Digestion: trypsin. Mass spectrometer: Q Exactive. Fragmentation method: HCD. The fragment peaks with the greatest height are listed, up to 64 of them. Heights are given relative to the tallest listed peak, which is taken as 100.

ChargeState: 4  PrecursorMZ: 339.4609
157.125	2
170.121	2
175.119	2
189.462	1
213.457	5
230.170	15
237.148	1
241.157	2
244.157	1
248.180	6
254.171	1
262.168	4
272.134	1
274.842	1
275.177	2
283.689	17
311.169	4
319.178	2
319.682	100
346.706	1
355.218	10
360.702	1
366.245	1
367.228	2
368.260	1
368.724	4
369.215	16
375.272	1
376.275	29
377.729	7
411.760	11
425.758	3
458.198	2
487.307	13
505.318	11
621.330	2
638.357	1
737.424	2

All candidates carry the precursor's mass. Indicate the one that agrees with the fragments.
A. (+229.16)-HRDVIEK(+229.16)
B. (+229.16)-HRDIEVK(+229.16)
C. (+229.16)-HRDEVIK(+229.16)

Answer: A, (+229.16)-HRDVIEK(+229.16).

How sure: 99%
Peak assignments:
b3^3+	213.457
intact tag	230.170
y2-H2O^2+	244.157
b2^2+	262.168
int(RD)	272.134
b3-NH3^2+	311.169
b3^2+	319.682
b4-NH3^2+	360.702
b1	367.228
b4^2+	369.215
y1	376.275
b5^2+	425.758
y2-H2O	487.307
y2	505.318
b3-NH3	621.330
b3	638.357
b4	737.424